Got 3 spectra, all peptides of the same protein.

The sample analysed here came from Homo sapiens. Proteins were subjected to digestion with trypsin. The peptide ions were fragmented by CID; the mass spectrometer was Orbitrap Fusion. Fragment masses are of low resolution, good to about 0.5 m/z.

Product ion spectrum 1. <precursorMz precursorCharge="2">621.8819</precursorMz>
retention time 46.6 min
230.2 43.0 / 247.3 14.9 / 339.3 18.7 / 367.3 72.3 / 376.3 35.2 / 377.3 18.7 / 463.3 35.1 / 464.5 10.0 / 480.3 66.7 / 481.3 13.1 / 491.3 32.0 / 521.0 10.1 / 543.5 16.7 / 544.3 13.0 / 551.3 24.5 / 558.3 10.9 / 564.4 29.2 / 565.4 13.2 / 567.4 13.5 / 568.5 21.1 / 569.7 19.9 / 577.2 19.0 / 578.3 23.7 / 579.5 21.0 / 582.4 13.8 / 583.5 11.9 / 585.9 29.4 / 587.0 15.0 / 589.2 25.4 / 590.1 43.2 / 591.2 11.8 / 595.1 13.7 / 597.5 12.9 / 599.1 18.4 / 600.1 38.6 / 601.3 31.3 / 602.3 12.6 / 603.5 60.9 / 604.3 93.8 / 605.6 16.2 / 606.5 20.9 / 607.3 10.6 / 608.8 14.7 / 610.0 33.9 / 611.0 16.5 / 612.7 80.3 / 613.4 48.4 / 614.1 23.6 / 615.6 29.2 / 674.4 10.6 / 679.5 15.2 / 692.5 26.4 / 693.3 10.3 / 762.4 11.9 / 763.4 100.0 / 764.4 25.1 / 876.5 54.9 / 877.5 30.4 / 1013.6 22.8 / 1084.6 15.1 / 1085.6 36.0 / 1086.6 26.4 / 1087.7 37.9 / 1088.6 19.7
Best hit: [TMT6plex]-HIAQTSK[TMT6plex], 99%
Peak annotations:
y5	763.4
precursor-H2O^2	612.7
b1	367.3
b2	480.3
y6	876.5
y1	376.3
y2	463.3
y6+i	877.5
y3	564.4
y4	692.5
y5+i	764.4
b3	551.3
a1	339.3
b4	679.5
y3+i	565.4
b2+i	481.3
b5-H2O	762.4
y4-H2O	674.4
y2+i	464.5

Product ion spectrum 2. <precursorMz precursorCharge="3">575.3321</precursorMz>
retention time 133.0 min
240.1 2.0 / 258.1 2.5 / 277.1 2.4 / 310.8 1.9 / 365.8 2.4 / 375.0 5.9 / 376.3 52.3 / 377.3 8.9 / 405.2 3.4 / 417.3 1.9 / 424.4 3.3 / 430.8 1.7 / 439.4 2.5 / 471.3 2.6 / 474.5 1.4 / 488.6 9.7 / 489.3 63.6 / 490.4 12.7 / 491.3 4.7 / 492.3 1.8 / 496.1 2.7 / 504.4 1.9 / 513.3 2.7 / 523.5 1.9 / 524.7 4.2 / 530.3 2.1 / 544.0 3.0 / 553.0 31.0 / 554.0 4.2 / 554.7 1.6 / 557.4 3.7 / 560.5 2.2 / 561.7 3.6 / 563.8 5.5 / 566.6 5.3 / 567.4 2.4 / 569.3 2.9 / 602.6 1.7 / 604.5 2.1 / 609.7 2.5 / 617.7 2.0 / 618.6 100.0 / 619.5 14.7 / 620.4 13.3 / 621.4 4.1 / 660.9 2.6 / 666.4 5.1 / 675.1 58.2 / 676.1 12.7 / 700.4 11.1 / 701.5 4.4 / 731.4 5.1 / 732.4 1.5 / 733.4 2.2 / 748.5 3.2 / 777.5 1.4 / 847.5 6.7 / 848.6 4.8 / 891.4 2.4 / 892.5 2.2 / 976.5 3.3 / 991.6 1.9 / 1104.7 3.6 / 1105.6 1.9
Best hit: [TMT6plex]-K[TMT6plex]M[Oxidation]EQLEDK[TMT6plex], 90%
Peak annotations:
b7^2	675.1
y1	376.3
b5^2	553.0
y1+i	377.3
b5	1104.7
y4	733.4
b4	991.6
b5+i	1105.6

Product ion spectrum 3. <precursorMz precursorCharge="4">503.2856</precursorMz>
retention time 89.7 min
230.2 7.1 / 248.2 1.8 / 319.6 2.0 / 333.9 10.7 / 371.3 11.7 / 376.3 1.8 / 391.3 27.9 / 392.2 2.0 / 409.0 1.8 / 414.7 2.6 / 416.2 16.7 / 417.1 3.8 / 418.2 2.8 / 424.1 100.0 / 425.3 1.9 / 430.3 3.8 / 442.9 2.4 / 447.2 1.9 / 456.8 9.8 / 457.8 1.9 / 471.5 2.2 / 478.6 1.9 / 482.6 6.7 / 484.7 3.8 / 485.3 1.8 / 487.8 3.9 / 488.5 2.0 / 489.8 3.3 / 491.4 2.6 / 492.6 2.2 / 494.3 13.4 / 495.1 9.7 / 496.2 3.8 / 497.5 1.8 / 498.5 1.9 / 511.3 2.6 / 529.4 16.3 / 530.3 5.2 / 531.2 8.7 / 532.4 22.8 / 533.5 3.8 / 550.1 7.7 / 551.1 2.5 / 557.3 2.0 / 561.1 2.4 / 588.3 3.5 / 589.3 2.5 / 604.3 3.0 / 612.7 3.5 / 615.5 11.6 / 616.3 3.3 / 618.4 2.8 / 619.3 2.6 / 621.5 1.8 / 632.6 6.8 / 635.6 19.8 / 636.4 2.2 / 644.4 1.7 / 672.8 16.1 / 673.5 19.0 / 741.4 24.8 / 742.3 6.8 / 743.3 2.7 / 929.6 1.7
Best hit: [TMT6plex]-LSVHDMK[TMT6plex]PLDSPGR, 99%
Peak annotations:
b7^3	424.1
b5^2	391.3
y7 or y11^2	741.4
b10^3	532.4
b7^2	635.6
y4	416.2
b3	529.4
y10^2	672.8
y7^2	371.3
y9^2	615.5
b4^2	333.9
b6^2	456.8
y5	531.2
b3+i	530.3
y4+i	417.1
b2	430.3
b3-H2O	511.3

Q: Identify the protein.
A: Thyroid receptor-interacting protein 11 (TRIP11, Q15643).